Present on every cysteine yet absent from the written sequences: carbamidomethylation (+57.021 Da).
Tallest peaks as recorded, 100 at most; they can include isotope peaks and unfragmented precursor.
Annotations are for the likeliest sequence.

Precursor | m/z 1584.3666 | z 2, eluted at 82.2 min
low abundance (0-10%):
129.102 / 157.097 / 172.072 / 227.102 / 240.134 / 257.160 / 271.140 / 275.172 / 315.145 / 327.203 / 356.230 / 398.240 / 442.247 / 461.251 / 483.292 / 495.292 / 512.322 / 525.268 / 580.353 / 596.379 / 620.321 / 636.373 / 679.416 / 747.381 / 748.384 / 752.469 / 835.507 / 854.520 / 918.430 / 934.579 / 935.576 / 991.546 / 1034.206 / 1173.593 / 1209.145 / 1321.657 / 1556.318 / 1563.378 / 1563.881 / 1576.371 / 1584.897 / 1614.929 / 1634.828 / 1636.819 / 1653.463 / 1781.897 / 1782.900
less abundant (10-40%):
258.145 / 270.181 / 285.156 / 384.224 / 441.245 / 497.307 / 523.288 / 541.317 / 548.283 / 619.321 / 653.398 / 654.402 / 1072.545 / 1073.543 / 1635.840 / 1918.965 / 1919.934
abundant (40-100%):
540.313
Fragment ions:
a1: 129.102
b1: 157.097
internal-GN: 172.072
internal-PE: 227.102
y2-H2O: 257.160
y2-NH3: 258.145
b2: 270.181
internal-GNV: 271.140
y2: 275.172
internal-LGN: 285.156
internal-WQ: 315.145
b3: 327.203
internal-LGNV: 384.224
b4: 441.245
b4 iso1: 442.247
y3: 461.251
a5: 512.322
b5-NH3: 523.288
internal-PEVQA: 525.268
b5: 540.313
b5 iso1: 541.317
y4: 548.283
y5: 619.321
y5 iso1: 620.321
b6-NH3: 636.373
b6: 653.398
b6 iso1: 654.402
y6: 747.381
y6 iso1: 748.384
b7: 752.469
b8-H2O: 835.507
b9-H2O: 934.579
b9-H2O iso1: 935.576
y9: 1072.545
y9 iso1: 1073.543
y10: 1173.593
y14: 1634.828
y14 iso1: 1635.840
y15: 1781.897
y15 iso1: 1782.900
y16: 1918.965
Sequences that fit:
1. (carb)-LLGNVLVTVLAIHFGKEFTPEVQASWQK	very high, 99%
PTMs: carbamylation on the N-terminus; Chemical formula: C148H231N37O40; Monoisotopic mass: 3166.7179 Da; Precursor error: +0.2 ppm; Share of listed intensity explained: 76%; Measured neutral mass: 3166.719 Da

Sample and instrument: Sample species: Homo sapiens. Sample conditions: clinical group: histologically normal; time: fetal; material: ovary; extract: basic reversed-phase peptide fractionation; method: basic reversed-phase fractionation, LTQ Orbitrap Elite; fraction: 05. Protein digestion was performed with trypsin. Peptides were fragmented with HCD.